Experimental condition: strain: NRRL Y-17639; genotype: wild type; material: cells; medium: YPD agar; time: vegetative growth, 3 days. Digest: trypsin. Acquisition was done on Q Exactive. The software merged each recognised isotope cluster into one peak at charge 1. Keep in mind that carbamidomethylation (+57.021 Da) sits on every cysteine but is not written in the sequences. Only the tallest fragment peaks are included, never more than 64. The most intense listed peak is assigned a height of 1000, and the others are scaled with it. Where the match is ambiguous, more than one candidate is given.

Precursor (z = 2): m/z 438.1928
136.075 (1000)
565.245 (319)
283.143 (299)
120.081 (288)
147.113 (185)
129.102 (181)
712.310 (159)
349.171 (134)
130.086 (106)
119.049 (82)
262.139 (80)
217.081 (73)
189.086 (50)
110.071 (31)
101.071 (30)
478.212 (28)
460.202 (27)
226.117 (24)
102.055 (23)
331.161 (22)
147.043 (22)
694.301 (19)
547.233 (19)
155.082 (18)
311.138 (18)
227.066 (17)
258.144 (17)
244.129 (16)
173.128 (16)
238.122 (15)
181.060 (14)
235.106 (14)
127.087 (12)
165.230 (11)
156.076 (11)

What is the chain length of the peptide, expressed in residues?
7 residues in total.

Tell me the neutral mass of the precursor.
First m/z − 1.00728, then × 2: 874.371 Da.

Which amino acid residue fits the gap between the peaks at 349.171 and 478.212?
That is a gap of 129.041, so it matches glutamate (E) (residue mass 129.043).

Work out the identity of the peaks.
y1 147.113, y2 262.139, y3 349.171, y4 478.212, y5 565.245, y6 712.310, b2 311.138, y1-H2O 129.102, y1-NH3 130.086, y2-H2O 244.129, y3-H2O 331.161, y4-H2O 460.202, y5-H2O 547.233, y6-H2O 694.301, a2 283.143, SE-CO internal 189.086, SE internal 217.081, FS internal 235.106, imm E 102.055, imm F 120.081, imm Y 136.075

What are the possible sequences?
1. YFSESDK (0.99)